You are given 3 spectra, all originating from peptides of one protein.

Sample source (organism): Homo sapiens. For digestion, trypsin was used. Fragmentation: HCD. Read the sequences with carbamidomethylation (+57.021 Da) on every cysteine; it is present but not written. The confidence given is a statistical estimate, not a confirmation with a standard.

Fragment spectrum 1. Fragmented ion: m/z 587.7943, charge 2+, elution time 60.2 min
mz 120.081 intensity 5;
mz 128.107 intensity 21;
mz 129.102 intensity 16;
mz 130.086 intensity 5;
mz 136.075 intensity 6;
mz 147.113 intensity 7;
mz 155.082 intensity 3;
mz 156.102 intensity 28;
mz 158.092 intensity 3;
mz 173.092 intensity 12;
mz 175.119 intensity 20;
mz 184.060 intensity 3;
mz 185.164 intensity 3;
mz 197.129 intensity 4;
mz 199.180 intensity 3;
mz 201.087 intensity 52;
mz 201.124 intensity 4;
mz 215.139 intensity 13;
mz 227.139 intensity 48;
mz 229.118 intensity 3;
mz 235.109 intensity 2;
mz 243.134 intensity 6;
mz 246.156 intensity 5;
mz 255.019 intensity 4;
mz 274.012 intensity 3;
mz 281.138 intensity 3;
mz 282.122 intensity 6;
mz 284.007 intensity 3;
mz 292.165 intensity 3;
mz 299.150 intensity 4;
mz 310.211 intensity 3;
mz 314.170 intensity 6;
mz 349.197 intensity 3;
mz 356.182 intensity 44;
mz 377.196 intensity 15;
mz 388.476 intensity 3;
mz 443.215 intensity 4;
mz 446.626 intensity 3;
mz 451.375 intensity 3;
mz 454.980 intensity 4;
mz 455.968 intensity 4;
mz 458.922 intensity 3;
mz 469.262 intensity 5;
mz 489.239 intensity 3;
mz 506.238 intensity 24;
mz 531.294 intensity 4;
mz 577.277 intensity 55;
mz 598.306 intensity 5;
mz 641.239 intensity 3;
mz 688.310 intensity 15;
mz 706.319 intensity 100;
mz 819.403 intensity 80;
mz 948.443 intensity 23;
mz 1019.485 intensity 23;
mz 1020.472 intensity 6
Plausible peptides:
- (ac)-IAEIEAEMAR (prob. 0.99)
Fragment annotation:
mz 120.081 intensity 5 <none>;
mz 128.107 intensity 21 <a1>;
mz 129.102 intensity 16 <none>;
mz 130.086 intensity 5 <none>;
mz 136.075 intensity 6 <none>;
mz 147.113 intensity 7 <none>;
mz 155.082 intensity 3 <none>;
mz 156.102 intensity 28 <b1>;
mz 158.092 intensity 3 <y1-17>;
mz 173.092 intensity 12 <int. AE-28>;
mz 175.119 intensity 20 <y1>;
mz 184.060 intensity 3 <none>;
mz 185.164 intensity 3 <none>;
mz 197.129 intensity 4 <none>;
mz 199.180 intensity 3 <none>;
mz 201.087 intensity 52 <int. AE>;
mz 201.124 intensity 4 <none>;
mz 215.139 intensity 13 <int. EI-28>;
mz 227.139 intensity 48 <b2>;
mz 229.118 intensity 3 <none>;
mz 235.109 intensity 2 <none>;
mz 243.134 intensity 6 <int. EI>;
mz 246.156 intensity 5 <y2>;
mz 255.019 intensity 4 <none>;
mz 274.012 intensity 3 <none>;
mz 281.138 intensity 3 <none>;
mz 282.122 intensity 6 <none>;
mz 284.007 intensity 3 <none>;
mz 292.165 intensity 3 <none>;
mz 299.150 intensity 4 <none>;
mz 310.211 intensity 3 <none>;
mz 314.170 intensity 6 <int. AEI>;
mz 349.197 intensity 3 <none>;
mz 356.182 intensity 44 <b3>;
mz 377.196 intensity 15 <y3>;
mz 388.476 intensity 3 <none>;
mz 443.215 intensity 4 <int. AEIE>;
mz 446.626 intensity 3 <none>;
mz 451.375 intensity 3 <none>;
mz 454.980 intensity 4 <none>;
mz 455.968 intensity 4 <none>;
mz 458.922 intensity 3 <none>;
mz 469.262 intensity 5 <b4>;
mz 489.239 intensity 3 <none>;
mz 506.238 intensity 24 <y4>;
mz 531.294 intensity 4 <none>;
mz 577.277 intensity 55 <y5>;
mz 598.306 intensity 5 <b5>;
mz 641.239 intensity 3 <none>;
mz 688.310 intensity 15 <y6-18>;
mz 706.319 intensity 100 <y6>;
mz 819.403 intensity 80 <y7>;
mz 948.443 intensity 23 <y8>;
mz 1019.485 intensity 23 <y9>;
mz 1020.472 intensity 6 <none>

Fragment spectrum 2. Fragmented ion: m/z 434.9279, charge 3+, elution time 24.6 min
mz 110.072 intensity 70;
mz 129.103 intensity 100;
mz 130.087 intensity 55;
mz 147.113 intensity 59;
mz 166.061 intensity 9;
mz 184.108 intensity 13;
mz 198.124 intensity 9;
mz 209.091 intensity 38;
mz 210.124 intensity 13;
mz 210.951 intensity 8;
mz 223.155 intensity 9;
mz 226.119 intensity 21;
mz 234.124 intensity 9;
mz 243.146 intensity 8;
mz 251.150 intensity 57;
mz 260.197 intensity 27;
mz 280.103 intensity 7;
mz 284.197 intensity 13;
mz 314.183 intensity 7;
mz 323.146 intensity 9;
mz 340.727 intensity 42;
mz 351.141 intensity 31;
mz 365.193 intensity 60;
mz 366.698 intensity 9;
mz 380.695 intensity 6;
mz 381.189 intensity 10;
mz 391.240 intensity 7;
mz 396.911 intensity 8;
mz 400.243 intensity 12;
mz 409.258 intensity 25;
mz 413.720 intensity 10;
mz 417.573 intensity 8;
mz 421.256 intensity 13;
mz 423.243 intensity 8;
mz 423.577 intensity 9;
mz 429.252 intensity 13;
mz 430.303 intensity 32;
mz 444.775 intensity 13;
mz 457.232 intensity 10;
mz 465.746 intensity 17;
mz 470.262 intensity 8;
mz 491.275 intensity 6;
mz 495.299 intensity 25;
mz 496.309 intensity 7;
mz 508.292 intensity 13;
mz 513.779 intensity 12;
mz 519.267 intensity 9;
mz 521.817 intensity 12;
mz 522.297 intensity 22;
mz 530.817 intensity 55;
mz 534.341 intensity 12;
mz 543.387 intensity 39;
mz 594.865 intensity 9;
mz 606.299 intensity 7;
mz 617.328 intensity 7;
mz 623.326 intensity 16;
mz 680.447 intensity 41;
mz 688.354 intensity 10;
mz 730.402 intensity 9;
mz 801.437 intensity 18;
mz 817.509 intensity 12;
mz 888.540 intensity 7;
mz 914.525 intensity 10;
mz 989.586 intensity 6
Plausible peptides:
- NKATAHHLGLLK (prob. 0.99)
Fragment annotation:
mz 110.072 intensity 70 <imm. H>;
mz 129.103 intensity 100 <y1-18>;
mz 130.087 intensity 55 <y1-17>;
mz 147.113 intensity 59 <y1>;
mz 166.061 intensity 9 <none>;
mz 184.108 intensity 13 <none>;
mz 198.124 intensity 9 <none>;
mz 209.091 intensity 38 <none>;
mz 210.124 intensity 13 <none>;
mz 210.951 intensity 8 <none>;
mz 223.155 intensity 9 <int. HL-28>;
mz 226.119 intensity 21 <b2-17>;
mz 234.124 intensity 9 <none>;
mz 243.146 intensity 8 <b2>;
mz 251.150 intensity 57 <int. HL>;
mz 260.197 intensity 27 <y2>;
mz 280.103 intensity 7 <none>;
mz 284.197 intensity 13 <int. LGL>;
mz 314.183 intensity 7 <b3>;
mz 323.146 intensity 9 <none>;
mz 340.727 intensity 42 <y6(2+)>;
mz 351.141 intensity 31 <none>;
mz 365.193 intensity 60 <none>;
mz 366.698 intensity 9 <none>;
mz 380.695 intensity 6 <b7(2+)>;
mz 381.189 intensity 10 <int. ATAH>;
mz 391.240 intensity 7 <none>;
mz 396.911 intensity 8 <y11(3+)>;
mz 400.243 intensity 12 <none>;
mz 409.258 intensity 25 <y7(2+)>;
mz 413.720 intensity 10 <none>;
mz 417.573 intensity 8 <none>;
mz 421.256 intensity 13 <int. HLGL>;
mz 423.243 intensity 8 <none>;
mz 423.577 intensity 9 <none>;
mz 429.252 intensity 13 <parent-17(3+)>;
mz 430.303 intensity 32 <y4>;
mz 444.775 intensity 13 <y8(2+)>;
mz 457.232 intensity 10 <b9-17(2+)>;
mz 465.746 intensity 17 <b9(2+)>;
mz 470.262 intensity 8 <none>;
mz 491.275 intensity 6 <none>;
mz 495.299 intensity 25 <y9(2+)>;
mz 496.309 intensity 7 <none>;
mz 508.292 intensity 13 <none>;
mz 513.779 intensity 12 <b10-17(2+)>;
mz 519.267 intensity 9 <none>;
mz 521.817 intensity 12 <y10-18(2+)>;
mz 522.297 intensity 22 <b10(2+)>;
mz 530.817 intensity 55 <y10(2+)>;
mz 534.341 intensity 12 <none>;
mz 543.387 intensity 39 <y5>;
mz 594.865 intensity 9 <y11(2+)>;
mz 606.299 intensity 7 <b6-17>;
mz 617.328 intensity 7 <none>;
mz 623.326 intensity 16 <b6>;
mz 680.447 intensity 41 <y6>;
mz 688.354 intensity 10 <none>;
mz 730.402 intensity 9 <none>;
mz 801.437 intensity 18 <none>;
mz 817.509 intensity 12 <y7>;
mz 888.540 intensity 7 <y8>;
mz 914.525 intensity 10 <none>;
mz 989.586 intensity 6 <y9>

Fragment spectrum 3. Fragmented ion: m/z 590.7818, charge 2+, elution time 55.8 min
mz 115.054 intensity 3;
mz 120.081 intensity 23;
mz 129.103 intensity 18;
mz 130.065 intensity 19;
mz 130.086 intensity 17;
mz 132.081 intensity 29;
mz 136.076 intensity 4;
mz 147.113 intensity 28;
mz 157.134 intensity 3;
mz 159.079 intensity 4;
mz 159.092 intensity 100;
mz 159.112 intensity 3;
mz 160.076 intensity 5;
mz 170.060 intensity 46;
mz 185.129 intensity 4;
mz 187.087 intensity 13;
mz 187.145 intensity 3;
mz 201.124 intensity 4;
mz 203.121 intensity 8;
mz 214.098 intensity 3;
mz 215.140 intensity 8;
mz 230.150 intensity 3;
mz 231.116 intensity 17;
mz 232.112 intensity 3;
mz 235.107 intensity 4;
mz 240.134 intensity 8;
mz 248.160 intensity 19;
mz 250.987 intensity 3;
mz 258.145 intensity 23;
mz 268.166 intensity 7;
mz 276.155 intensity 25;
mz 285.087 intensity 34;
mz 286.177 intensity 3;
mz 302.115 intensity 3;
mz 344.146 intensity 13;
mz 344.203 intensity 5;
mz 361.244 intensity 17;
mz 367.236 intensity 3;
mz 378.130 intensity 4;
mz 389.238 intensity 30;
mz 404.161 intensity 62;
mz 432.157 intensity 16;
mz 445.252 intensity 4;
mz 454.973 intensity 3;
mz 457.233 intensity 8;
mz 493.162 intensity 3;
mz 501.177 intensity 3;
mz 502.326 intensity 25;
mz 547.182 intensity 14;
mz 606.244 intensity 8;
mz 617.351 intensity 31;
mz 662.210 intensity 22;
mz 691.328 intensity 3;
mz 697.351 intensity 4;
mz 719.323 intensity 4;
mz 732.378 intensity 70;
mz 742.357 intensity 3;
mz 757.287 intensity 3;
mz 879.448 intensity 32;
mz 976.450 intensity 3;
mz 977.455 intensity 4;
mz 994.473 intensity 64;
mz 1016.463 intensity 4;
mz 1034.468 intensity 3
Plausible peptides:
- WN(deam)FDDLLEK (prob. 0.99)
Fragment annotation:
mz 115.054 intensity 3 <none>;
mz 120.081 intensity 23 <imm. F>;
mz 129.103 intensity 18 <y1-18>;
mz 130.065 intensity 19 <none>;
mz 130.086 intensity 17 <y1-17>;
mz 132.081 intensity 29 <none>;
mz 136.076 intensity 4 <none>;
mz 147.113 intensity 28 <y1>;
mz 157.134 intensity 3 <none>;
mz 159.079 intensity 4 <none>;
mz 159.092 intensity 100 <imm. W>;
mz 159.112 intensity 3 <none>;
mz 160.076 intensity 5 <none>;
mz 170.060 intensity 46 <none>;
mz 185.129 intensity 4 <none>;
mz 187.087 intensity 13 <none>;
mz 187.145 intensity 3 <none>;
mz 201.124 intensity 4 <none>;
mz 203.121 intensity 8 <none>;
mz 214.098 intensity 3 <none>;
mz 215.140 intensity 8 <none>;
mz 230.150 intensity 3 <none>;
mz 231.116 intensity 17 <none>;
mz 232.112 intensity 3 <none>;
mz 235.107 intensity 4 <none>;
mz 240.134 intensity 8 <none>;
mz 248.160 intensity 19 <none>;
mz 250.987 intensity 3 <none>;
mz 258.145 intensity 23 <y2-18>;
mz 268.166 intensity 7 <none>;
mz 276.155 intensity 25 <y2>;
mz 285.087 intensity 34 <b2-17>;
mz 286.177 intensity 3 <none>;
mz 302.115 intensity 3 <b2>;
mz 344.146 intensity 13 <int. DDL>;
mz 344.203 intensity 5 <none>;
mz 361.244 intensity 17 <none>;
mz 367.236 intensity 3 <none>;
mz 378.130 intensity 4 <int. N(deam)FD>;
mz 389.238 intensity 30 <y3>;
mz 404.161 intensity 62 <none>;
mz 432.157 intensity 16 <b3-17>;
mz 445.252 intensity 4 <none>;
mz 454.973 intensity 3 <none>;
mz 457.233 intensity 8 <int. DDLL>;
mz 493.162 intensity 3 <none>;
mz 501.177 intensity 3 <none>;
mz 502.326 intensity 25 <y4>;
mz 547.182 intensity 14 <b4-17>;
mz 606.244 intensity 8 <none>;
mz 617.351 intensity 31 <y5>;
mz 662.210 intensity 22 <b5-17>;
mz 691.328 intensity 3 <none>;
mz 697.351 intensity 4 <none>;
mz 719.323 intensity 4 <none>;
mz 732.378 intensity 70 <y6>;
mz 742.357 intensity 3 <none>;
mz 757.287 intensity 3 <none>;
mz 879.448 intensity 32 <y7>;
mz 976.450 intensity 3 <none>;
mz 977.455 intensity 4 <y8-17>;
mz 994.473 intensity 64 <y8>;
mz 1016.463 intensity 4 <none>;
mz 1034.468 intensity 3 <none>

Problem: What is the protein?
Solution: Developmentally-regulated GTP-binding protein 1 (DRG1, Q9Y295).

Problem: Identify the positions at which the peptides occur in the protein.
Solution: IAEIEAEMAR (8-17), NKATAHHLGLLK (21-32), WNFDDLLEK (276-284).

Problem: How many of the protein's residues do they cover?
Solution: The covered part amounts to 31 of 367 residues (8%).